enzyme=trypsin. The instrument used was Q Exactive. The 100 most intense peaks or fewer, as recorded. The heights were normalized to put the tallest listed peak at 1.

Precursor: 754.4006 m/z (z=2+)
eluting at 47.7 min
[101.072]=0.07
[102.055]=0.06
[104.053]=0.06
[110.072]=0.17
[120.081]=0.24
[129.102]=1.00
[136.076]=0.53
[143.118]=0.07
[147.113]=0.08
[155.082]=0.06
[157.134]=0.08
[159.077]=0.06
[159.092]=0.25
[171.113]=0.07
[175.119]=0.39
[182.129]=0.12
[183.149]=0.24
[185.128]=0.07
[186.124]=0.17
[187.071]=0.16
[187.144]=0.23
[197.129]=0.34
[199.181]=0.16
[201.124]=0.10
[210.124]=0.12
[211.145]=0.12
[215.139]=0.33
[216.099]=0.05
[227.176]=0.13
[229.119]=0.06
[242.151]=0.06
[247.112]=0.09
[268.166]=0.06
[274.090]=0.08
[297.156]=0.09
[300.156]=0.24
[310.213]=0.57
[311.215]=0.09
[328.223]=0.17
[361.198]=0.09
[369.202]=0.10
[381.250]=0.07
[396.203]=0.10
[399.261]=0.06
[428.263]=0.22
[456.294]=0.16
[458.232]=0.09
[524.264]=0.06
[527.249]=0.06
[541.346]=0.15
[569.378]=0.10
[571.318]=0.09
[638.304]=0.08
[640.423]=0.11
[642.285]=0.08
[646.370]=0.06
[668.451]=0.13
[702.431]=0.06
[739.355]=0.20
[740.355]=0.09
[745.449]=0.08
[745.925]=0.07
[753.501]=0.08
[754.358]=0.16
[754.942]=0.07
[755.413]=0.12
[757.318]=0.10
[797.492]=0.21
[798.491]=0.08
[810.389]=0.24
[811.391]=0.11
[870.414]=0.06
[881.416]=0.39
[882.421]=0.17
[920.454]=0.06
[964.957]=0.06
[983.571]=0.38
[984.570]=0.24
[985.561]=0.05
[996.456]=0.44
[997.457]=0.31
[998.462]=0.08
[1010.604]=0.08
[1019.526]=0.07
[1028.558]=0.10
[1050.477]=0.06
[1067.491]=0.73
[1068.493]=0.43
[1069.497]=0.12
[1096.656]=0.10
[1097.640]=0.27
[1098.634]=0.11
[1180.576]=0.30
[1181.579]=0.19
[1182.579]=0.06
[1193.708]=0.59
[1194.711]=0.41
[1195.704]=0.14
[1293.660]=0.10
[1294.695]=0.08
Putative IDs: {"LTLLADAATNYWR": 0.99}
Chemical formula: C69H106N18O20
Monoisotopic mass: 1506.7831 Da
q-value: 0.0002
Order not shown by the fragments: L1-T2, D6-A7
Peak annotations: 136.076 is Y immonium; 159.092 is W immonium; 175.119 is y1; 187.144 is a2; 197.129 is b2-H2O; 215.139 is b2; 300.156 is int LAD; 310.213 is b3-H2O; 311.215 is b3-H2O isotope; 328.223 is b3; 361.198 is y2; 399.261 is int TLLA; 524.264 is y3; 638.304 is y4; 739.355 is y5; 740.355 is y5 isotope; 810.389 is y6; 811.391 is y6 isotope; 996.456 is y8; 997.457 is y8 isotope; 998.462 is y8 2nd isotope; 1067.491 is y9; 1068.493 is y9 isotope; 1069.497 is y9 2nd isotope; 1180.576 is y10; 1181.579 is y10 isotope; 1182.579 is y10 2nd isotope; 1293.660 is y11